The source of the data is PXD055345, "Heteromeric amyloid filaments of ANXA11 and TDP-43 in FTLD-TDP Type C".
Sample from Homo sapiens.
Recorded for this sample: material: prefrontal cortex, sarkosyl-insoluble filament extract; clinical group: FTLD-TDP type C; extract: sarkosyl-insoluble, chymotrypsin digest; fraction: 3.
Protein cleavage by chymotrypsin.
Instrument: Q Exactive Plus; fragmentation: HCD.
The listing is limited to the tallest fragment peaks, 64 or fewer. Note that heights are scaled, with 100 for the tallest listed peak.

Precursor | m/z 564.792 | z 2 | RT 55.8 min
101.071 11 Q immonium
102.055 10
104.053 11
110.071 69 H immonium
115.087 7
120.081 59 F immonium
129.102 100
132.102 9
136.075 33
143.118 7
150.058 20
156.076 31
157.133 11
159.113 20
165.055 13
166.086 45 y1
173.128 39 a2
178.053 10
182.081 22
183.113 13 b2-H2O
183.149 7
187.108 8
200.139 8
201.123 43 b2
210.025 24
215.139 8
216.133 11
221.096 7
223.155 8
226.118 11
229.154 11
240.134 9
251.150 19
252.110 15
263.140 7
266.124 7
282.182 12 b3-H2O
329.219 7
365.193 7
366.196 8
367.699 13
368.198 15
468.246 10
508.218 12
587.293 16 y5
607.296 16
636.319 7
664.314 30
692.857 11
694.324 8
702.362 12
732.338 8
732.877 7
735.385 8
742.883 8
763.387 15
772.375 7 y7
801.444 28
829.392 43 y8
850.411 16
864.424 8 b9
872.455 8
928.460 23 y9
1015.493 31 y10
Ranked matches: {"ISVGGQHQGVF": 0.99}
PTMs: none | Chemical formula: C50H77N15O15 | Theoretical neutral mass: 1127.5724 Da | Share of listed intensity explained: 37% | Bonds covered: 7 of 10 | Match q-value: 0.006 | Taxon: Homo sapiens